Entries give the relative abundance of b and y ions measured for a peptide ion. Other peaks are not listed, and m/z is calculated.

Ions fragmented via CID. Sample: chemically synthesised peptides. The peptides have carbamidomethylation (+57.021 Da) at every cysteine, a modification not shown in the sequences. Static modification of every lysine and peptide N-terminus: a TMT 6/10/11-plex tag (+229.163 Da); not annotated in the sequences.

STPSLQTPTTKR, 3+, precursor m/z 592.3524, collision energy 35
175.119 7 y1
317.202 18 b1
416.266 36 y5++
418.250 32 b2
466.790 14 y6++
530.819 11 y7++
602.335 32 b4
630.877 7 y9++
679.404 100 y10++
715.419 39 b5
729.927 39 y11++
734.472 4 y4
800.969 57 b11++
831.525 46 y5
843.477 29 b6
932.573 14 y6
944.525 21 b7
1060.631 4 y7

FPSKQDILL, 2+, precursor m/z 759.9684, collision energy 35
377.239 12 b1
459.794 2 b4++
523.326 2 y7++
571.853 3 y8++
581.337 100 b6++
637.879 36 b7++
694.421 44 b8++
1142.698 20 y8

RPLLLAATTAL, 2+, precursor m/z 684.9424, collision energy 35
304.187 1 y3
386.271 6 b1
405.234 1 y4
411.792 6 b5++
447.310 15 b6++
482.829 14 b7++
483.324 13 b2
533.353 41 b8++
583.877 53 b9++
596.408 3 b3
619.395 100 b10++
709.492 6 b4
822.576 10 b5
893.613 13 b6
964.651 18 b7
983.614 1 y10
1065.698 13 b8
1166.746 6 b9
1237.783 2 b10

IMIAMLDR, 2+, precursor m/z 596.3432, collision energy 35
175.119 21 y1
290.146 1 y2
343.254 30 b1
359.699 2 y6++
403.230 2 y3
474.295 27 b2
534.270 8 y4
605.308 13 y5
658.416 45 b4
718.392 20 y6
789.456 49 b5
849.432 66 y7
902.540 22 b6
1017.567 100 b7

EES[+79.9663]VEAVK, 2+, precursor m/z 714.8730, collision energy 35
338.216 2 y4++
359.213 21 b1
376.276 58 y1
471.249 1 y6++
475.344 25 y2
488.255 36 b2
546.381 49 y3
655.254 4 b3
675.424 100 y4
754.322 1 b4
774.492 54 y5
883.365 23 b5
941.491 15 y6
954.402 19 b6
1053.470 31 b7
1070.533 3 y7

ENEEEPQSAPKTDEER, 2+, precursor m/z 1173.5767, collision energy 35
359.213 5 b1
433.204 24 y3
473.256 9 b2
548.231 4 y4
602.298 21 b3
631.333 1 y9++
649.279 6 y5
731.341 44 b4
743.889 12 y11++
808.410 4 y12++
849.441 2 b11++
860.383 100 b5
872.931 5 y13++
899.965 2 b12++
937.452 3 y14++
957.436 16 b6
994.474 12 y15++
1006.537 3 y6
1022.000 2 b14++
1085.495 26 b7
1086.521 39 b15++
1103.589 60 y7
1243.564 28 b9
1261.659 16 y9
1340.617 1 b10
1389.717 2 y10
1486.770 99 y11
1615.812 16 y12
1697.875 3 b11
1744.855 9 y13
1798.922 2 b12
1873.898 3 y14
1913.949 25 b13
1987.941 4 y15

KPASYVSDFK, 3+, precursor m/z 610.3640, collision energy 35
294.218 9 b1++
376.276 12 y1
378.263 7 b3++
412.739 3 y5++
421.779 20 b4++
494.271 5 y6++
503.310 42 b5++
523.344 58 y2
552.845 67 b6++
587.428 18 b1
596.361 20 b7++
621.832 2 y9++
638.371 15 y3
653.874 100 b8++
725.403 50 y4
727.408 10 b9++
824.472 16 y5
842.550 2 b4
987.535 5 y6
1005.613 3 b5
1074.567 3 y7
1104.682 2 b6
1242.657 10 y9
1306.741 2 b8

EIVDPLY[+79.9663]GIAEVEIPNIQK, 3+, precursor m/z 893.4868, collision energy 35
359.213 4 b1
366.234 1 y4++
376.276 37 y1
414.761 7 y5++
471.303 6 y6++
472.297 3 b2
504.334 6 y2
535.824 3 y7++
571.365 10 b3
585.358 3 y8++
617.418 3 y3
649.880 5 y9++
685.398 4 y10++
686.392 9 b4
731.461 8 y4
741.940 9 y11++
770.451 9 y12++
783.445 13 b5
828.514 100 y5
896.529 1 b6
941.598 12 y6
948.508 6 y14++
997.034 2 y15++
1054.547 4 y16++
1070.641 16 y7
1104.082 4 y17++
1139.559 10 b7
1160.624 2 y18++
1169.709 7 y8
1196.580 8 b8
1298.752 3 y9
1309.664 11 b9
1369.789 2 y10
1380.701 7 b10
1482.873 1 y11
1509.744 1 b11

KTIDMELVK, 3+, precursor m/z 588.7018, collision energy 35
294.718 2 y3++
344.742 5 b2++
376.276 14 y1
401.284 7 b3++
458.797 100 b4++
475.344 13 y2
524.317 10 b5++
645.381 22 b7++
694.915 9 b8++
717.471 4 y4
848.511 24 y5
916.587 2 b4
963.538 5 y6
1176.670 1 b6
1177.670 1 y8

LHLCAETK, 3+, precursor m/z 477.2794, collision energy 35
239.165 1 y2++
240.660 3 b2++
297.202 11 b3++
343.254 20 b1
376.276 36 y1
377.218 100 b4++
412.736 39 b5++
419.221 20 y5++
480.313 10 b2
527.781 14 b7++
544.292 1 y7++
593.397 36 b3
606.366 43 y3
677.403 53 y4
753.428 4 b4
824.465 2 b5
837.434 6 y5